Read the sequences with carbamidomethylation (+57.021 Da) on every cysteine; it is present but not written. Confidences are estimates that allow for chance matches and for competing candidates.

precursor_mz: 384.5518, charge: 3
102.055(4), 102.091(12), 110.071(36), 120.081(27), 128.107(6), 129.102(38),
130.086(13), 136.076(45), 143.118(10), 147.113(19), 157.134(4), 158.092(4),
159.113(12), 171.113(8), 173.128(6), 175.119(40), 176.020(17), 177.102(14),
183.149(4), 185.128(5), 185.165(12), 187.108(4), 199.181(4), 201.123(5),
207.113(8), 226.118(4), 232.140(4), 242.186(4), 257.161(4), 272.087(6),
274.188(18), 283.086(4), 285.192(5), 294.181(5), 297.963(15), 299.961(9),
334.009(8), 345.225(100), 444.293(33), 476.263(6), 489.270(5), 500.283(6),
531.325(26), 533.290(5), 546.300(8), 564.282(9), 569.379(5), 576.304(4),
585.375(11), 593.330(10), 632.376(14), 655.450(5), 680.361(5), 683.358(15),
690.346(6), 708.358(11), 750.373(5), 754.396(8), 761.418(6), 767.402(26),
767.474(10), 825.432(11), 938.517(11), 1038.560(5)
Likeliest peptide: LKESYSVAVR (confidence 99%)
Chemical formula: C51H86N14O16 | Error: -0.9 ppm | Share of listed intensity explained: 38% | Bonds covered: 7 of 9 | Precursor neutral mass: 1150.634 Da | Stretches of unproven order: E3-Y5
Labelled peaks: 345.225 y3, 136.076 immonium Y, 175.119 y1, 444.293 y4, 531.325 y5, 274.188 y2, 708.358 b6, 690.346 b6-H2O, 489.270 b9²⁺, 1038.560 y9, 680.361 a6, 102.055 immonium E, 158.092 y1-NH3, 242.186 b2, 257.161 y2-NH3

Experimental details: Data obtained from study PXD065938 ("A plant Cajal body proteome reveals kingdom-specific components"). The sample is from Nicotiana benthamiana. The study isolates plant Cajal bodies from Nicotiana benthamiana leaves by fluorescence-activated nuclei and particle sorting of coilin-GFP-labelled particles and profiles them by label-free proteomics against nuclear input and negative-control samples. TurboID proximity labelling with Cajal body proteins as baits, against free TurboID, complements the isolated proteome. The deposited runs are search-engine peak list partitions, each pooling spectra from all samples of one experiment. The sample: material: leaf nuclear fractions and isolated Cajal bodies; extract: fluorescence-activated sorted nuclei and particles, crosslink reversed; method: label-free, Orbitrap Exploris 480, top20 HCD; pooled peak list. The proteins underwent trypsin digestion. Where isotope peaks gave a fragment's charge, it was converted to its singly charged m/z.